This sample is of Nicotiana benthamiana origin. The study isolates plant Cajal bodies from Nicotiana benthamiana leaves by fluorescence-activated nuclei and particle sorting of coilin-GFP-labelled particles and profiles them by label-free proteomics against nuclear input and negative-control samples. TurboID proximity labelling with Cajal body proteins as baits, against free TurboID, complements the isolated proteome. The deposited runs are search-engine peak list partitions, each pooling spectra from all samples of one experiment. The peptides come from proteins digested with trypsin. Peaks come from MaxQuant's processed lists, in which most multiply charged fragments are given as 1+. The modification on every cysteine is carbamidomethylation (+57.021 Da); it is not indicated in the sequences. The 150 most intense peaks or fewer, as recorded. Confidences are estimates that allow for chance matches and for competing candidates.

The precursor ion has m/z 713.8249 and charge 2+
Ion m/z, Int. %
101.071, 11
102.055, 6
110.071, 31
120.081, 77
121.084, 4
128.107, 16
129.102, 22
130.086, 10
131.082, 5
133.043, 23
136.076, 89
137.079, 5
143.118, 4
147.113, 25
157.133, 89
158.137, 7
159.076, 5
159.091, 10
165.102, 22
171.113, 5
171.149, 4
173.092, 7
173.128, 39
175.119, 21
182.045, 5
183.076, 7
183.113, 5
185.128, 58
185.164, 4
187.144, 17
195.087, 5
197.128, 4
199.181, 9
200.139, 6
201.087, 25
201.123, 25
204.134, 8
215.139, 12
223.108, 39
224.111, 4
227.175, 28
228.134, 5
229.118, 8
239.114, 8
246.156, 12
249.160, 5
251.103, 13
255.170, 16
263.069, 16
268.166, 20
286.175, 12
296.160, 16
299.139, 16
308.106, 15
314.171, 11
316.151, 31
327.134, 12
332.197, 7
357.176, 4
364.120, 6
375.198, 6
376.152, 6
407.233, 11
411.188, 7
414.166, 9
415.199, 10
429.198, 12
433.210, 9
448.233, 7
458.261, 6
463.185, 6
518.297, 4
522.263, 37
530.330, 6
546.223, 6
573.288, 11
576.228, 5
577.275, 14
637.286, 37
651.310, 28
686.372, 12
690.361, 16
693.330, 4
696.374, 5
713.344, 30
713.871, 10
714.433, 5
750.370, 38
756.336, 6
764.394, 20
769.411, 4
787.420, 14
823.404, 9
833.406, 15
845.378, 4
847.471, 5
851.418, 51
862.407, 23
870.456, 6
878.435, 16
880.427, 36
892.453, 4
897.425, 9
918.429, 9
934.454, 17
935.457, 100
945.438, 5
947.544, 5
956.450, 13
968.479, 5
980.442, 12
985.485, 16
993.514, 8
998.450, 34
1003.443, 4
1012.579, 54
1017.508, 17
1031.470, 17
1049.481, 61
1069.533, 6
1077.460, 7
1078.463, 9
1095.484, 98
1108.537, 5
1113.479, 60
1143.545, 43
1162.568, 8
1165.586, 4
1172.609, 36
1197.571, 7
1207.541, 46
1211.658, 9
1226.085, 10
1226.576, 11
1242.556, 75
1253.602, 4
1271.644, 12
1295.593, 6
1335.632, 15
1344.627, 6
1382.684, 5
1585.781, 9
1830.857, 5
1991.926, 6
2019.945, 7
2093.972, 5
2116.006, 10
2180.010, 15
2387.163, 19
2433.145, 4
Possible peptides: {"(ac)-ASLDM(ox)TLDDM(ox)IK": "confident"}
Formula: C58H99N13O24S2 | Precursor mass error: -1.0 ppm | Bond coverage: 9 of 11 | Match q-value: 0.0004 | Observed mass: 1425.635 Da | Order not shown by the fragments: A1-S2, M10-I11
Peak assignments:
| m/z | ion |
|---|---|
| 129.10 | y1-H2O+ |
| 130.09 | y1-NH3+ |
| 147.11 | y1+ |
| 173.09 | a2+ |
| 183.08 | b2-H2O+ |
| 201.09 | b2+ |
| 286.18 | a3+ |
| 296.16 | b3-H2O+ |
| 314.17 | b3+ |
| 316.15 | int(SLD) |
| 364.12 | int(DM(ox)T) |
| 376.15 | int(LDM(ox)) |
| 407.23 | y3+ |
| 411.19 | b4-H2O+ |
| 429.20 | b4+ |
| 458.26 | y4-CH4SO+ |
| 463.19 | int(SLDM(ox)) |
| 522.26 | y4+ |
| 573.29 | y5-CH4SO+ |
| 576.23 | b5+ |
| 637.29 | y5+ |
| 686.37 | y6-CH4SO+ |
| 750.37 | y6+ |
| 787.42 | y7-CH4SO+ |
| 833.41 | y7-H2O+ |
| 851.42 | y7+ |
| 934.45 | y8-CH4SO+ |
| 980.44 | y8-H2O+ |
| 998.45 | y8+ |
| 1049.48 | y9-CH4SO+ |
| 1113.48 | y9+ |
| 1162.57 | y10-CH4SO+ |
| 1295.59 | y11-H2O+ |